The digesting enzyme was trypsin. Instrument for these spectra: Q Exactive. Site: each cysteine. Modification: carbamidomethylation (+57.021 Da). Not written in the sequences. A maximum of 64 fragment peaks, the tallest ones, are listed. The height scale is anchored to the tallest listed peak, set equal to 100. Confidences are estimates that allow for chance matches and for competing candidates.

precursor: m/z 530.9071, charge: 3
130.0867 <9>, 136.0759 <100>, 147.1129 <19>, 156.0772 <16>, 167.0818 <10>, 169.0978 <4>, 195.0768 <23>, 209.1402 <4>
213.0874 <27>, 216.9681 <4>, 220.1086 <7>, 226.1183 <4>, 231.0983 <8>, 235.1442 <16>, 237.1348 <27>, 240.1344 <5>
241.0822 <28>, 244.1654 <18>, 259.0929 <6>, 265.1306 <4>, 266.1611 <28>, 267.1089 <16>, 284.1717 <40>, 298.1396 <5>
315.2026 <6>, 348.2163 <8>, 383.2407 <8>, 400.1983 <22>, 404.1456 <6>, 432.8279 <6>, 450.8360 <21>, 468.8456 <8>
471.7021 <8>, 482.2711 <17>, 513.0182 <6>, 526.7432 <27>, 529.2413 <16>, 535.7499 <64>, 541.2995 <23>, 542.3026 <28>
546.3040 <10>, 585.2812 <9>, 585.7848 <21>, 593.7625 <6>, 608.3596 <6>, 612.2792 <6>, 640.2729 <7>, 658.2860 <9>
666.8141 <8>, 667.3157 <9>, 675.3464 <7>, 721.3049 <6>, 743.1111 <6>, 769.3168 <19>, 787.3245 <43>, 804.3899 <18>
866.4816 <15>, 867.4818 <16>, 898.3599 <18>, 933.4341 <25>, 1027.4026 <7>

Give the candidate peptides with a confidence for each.
EEYVHEEEYVHK (prob. 99%)

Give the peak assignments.
130.0867 is y1-NH3+, 136.0759 is immonium Y, 147.1129 is y1+, 209.1402 is int(VH-CO), 231.0983 is a2+, 237.1348 is int(VH), 241.0822 is b2-H2O+, 259.0929 is b2+, 266.1611 is y2-H2O+, 267.1089 is int(HE), 284.1717 is y2+, 383.2407 is y3+, 400.1983 is int(YVH), 404.1456 is b3-H2O+, 526.7432 is y8-H2O++, 529.2413 is int(EYVH), 535.7499 is y8++, 546.3040 is y4+, 585.2812 is y9++, 640.2729 is b5-H2O+, 658.2860 is b5+, 666.8141 is y10++, 667.3157 is y10++ isotope, 675.3464 is y5+, 769.3168 is b6-H2O+, 787.3245 is b6+, 804.3899 is y6+, 898.3599 is b7-H2O+, 933.4341 is y7+, 1027.4026 is b8-H2O+